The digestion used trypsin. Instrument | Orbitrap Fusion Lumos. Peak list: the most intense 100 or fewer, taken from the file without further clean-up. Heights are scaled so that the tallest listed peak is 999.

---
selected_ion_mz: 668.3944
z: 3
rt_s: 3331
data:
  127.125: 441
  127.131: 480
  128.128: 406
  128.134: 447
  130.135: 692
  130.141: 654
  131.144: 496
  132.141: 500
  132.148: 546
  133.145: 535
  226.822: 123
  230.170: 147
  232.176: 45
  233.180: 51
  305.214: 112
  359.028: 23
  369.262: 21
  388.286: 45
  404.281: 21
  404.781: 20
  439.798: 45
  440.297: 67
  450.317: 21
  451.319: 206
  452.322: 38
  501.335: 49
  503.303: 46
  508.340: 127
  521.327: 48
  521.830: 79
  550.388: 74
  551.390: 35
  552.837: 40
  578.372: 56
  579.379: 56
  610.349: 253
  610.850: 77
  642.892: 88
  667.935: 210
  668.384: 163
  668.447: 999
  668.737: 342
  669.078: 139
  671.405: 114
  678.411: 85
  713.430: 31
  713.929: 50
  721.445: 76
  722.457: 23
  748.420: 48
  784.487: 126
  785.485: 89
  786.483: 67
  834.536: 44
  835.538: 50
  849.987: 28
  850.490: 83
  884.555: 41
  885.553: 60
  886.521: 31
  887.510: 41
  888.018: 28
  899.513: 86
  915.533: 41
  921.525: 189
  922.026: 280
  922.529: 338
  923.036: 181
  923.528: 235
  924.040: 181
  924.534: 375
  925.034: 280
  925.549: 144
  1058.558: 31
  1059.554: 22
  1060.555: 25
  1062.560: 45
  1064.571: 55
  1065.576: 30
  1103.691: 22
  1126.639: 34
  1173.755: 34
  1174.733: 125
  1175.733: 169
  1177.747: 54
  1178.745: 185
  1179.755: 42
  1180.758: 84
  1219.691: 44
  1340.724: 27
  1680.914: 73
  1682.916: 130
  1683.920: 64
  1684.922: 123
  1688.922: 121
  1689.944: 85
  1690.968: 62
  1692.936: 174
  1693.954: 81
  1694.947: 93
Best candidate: (+304.21)-D(-18.01)GNK(+304.21)VDLYGK(+304.21), probability 0.85
Modified residues: a TMTpro tag on the N-terminus, dehydration on D1, a TMTpro tag on K4 and a TMTpro tag on K10 | Formula: C72[13C]21H150N16[15N]6O25 | Precursor mass error: -2.8 ppm | Neutral mass: 2002.161 Da | Residues the ladder does not order: D1-K4
Fragment assignments: [(451.319, "y1"), (508.340, "y2"), (671.405, "y3"), (784.487, "y4"), (899.513, "y5"), (503.303, "b4 2+"), (552.837, "b5 2+"), (1219.691, "b6"), (610.349, "b6 2+"), (748.420, "b8 2+"), (305.214, "intact tag"), (127.125, "tag reporter"), (127.131, "tag reporter"), (128.128, "tag reporter"), (128.134, "tag reporter"), (130.135, "tag reporter"), (130.141, "tag reporter"), (131.144, "tag reporter"), (132.141, "tag reporter"), (132.148, "tag reporter"), (133.145, "tag reporter"), (452.322, "y1 M+1"), (610.850, "b6 2+ M+1"), (785.485, "y4 M+1"), (786.483, "y4 M+2")]